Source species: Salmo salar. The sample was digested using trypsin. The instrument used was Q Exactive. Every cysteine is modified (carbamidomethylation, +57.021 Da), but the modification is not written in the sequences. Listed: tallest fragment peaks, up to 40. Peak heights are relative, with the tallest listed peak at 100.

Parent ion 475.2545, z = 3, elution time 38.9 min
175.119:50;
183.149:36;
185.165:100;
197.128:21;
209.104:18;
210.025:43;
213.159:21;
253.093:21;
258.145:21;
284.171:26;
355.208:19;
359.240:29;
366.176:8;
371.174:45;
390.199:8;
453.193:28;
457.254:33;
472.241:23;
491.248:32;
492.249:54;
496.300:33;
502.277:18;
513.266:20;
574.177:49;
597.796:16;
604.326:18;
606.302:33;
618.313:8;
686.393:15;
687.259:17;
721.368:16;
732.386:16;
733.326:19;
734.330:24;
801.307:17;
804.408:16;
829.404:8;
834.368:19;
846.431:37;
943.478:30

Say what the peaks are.
390.199,y3
491.248,y4
604.326,y5
732.386,y6
846.431,y7
492.249,y8++
606.302,y10++
213.159,b2
258.145,y2-H2O
829.404,y7-NH3
597.796,y10-NH3++
185.165,a2
366.176,LDH internal

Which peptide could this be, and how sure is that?
LVLDHNQITNEK 0.99

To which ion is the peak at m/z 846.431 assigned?
m/z 846.431 corresponds to y7, i.e. the last 7 residues (NQITNEK), charge 1+.

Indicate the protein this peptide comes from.
Lumican (lum, A0A1S3N0Y4), residues 115 to 126; it is shared, with other genes numbering 1.

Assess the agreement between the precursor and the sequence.
The mass error is -3.5 ppm, as the calculated m/z is 475.2562.